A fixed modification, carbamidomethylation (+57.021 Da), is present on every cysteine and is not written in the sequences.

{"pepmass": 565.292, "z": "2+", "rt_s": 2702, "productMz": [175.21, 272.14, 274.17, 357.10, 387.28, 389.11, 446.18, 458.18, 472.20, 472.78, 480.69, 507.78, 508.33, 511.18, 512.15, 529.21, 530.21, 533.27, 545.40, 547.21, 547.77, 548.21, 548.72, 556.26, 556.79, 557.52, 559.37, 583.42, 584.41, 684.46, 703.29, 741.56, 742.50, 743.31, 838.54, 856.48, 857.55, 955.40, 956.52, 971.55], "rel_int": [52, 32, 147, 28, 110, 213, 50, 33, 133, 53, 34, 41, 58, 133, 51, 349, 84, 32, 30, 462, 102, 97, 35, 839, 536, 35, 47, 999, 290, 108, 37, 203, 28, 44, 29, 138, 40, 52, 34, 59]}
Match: TGDDGTPVLVR (confidence 0.99)
PTMs: none
Formula: C47H80N14O18
Calculated monoisotopic mass: 1128.5775 Da
Explained intensity: 73%
Protein match: cGMP-dependent protein kinase (AB1Y20_001430, A0AB34KDC2)
Precursor neutral mass: 1128.569 Da
Stretches of unproven order: T1-G2, P7-V8, L9-V10
Fragment annotation: 583.42 (y5), 556.26 (precursor-H2O++), 547.21 (b6), 529.21 (b6-H2O), 584.41 (y5 isotope), 389.11 (b4), 741.56 (y7), 274.17 (b3 or y2), 856.48 (y8), 387.28 (y3), 684.46 (y6), 530.21 (b6-H2O isotope), 971.55 (y9), 175.21 (y1), 955.40 (b10), 446.18 (b5), 743.31 (b8), 857.55 (y8 isotope), 956.52 (b10 isotope), 742.50 (y7 isotope)

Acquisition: The sample was sourced from Prymnesium parvum. Recorded for this sample: strain: 12B1; material: lyophilized cell pellet; extract: tryptic peptides (urea/SDS lysate). The protease used was trypsin. Data were collected with CID fragmentation on Orbitrap Fusion. Fragment masses are of low resolution, good to about 0.5 m/z.